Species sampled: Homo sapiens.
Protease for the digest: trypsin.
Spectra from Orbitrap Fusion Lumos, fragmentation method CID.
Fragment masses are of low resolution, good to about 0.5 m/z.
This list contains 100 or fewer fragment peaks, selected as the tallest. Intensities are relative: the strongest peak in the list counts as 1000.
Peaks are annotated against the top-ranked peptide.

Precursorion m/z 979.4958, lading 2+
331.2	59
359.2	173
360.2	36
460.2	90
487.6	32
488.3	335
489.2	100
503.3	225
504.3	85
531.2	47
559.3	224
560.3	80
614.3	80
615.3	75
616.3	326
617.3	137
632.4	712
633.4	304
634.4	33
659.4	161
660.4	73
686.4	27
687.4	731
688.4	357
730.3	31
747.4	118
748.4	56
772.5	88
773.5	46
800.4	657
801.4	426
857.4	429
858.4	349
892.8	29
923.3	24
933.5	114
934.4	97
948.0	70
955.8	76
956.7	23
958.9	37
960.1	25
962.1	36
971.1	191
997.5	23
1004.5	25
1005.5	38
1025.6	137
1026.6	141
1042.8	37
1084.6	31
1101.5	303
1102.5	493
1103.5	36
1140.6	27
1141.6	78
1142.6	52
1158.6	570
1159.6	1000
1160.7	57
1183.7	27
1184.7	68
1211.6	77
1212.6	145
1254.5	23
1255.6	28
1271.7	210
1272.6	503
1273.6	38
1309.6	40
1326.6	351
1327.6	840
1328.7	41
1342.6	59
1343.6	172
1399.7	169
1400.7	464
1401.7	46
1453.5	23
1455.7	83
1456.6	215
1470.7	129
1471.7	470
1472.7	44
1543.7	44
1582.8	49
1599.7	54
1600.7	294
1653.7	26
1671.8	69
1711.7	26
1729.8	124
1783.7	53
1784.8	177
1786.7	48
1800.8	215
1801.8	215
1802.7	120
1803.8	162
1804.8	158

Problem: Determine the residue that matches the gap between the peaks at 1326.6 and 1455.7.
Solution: The gap equals 129.1 and corresponds to glutamate (E), which has a residue mass of 129.0.

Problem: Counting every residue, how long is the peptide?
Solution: 16 residues long.

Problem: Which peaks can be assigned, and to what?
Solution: 503.3 (y4+), 632.4 (y5+ +E), 747.4 (y6+ +D), 933.5 (y7+ +W), 1004.5 (y8+ +A), 1101.5 (y9+ +P), 1158.6 (y10+ +G), 1271.7 (y11+ +L), 1342.6 (y12+ +A), 1399.7 (y13+ +G), 1470.7 (y14+ +A), 359.2 (b1+ +(+229.16)-E), 488.3 (b2+ +E), 559.3 (b3+ +A), 616.3 (b4+ +G), 687.4 (b5+ +A), 800.4 (b6+ +L), 857.4 (b7+ +G), 1025.6 (b9+ +PA), 1211.6 (b10+ +W), 1326.6 (b11+ +D), 1455.7 (b12+ +E), 1783.7 (b15+ +SQL), 614.3 (y5-H2O+), 730.3 (y6-NH3+), 1084.6 (y9-NH3+), 1140.6 (y10-H2O+), 1141.6 (y10-NH3+), 1254.5 (y11-NH3+), 1582.8 (y15-NH3+), 1309.6 (b11-NH3+), 1653.7 (b14-NH3+), 331.2 (a1+), 460.2 (a2+), 531.2 (a3+), 659.4 (a5+), 772.5 (a6+), 997.5 (a9+), 1183.7 (a10+), 360.2 (b1+ 13C), 489.2 (b2+ 13C), 504.3 (y4+ 13C), 560.3 (b3+ 13C), 617.3 (b4+ 13C), 633.4 (y5+ 13C), 688.4 (b5+ 13C), 748.4 (y6+ 13C), 801.4 (b6+ 13C), 1142.6 (y10-NH3+ 13C)

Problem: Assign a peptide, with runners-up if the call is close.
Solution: (+229.16)-EEAGALGPAWDESQLR 99%

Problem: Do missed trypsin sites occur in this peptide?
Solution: None were missed.

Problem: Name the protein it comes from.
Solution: Hypoxia-inducible factor 1-alpha inhibitor (HIF1AN, Q9NWT6), residues 18 to 33.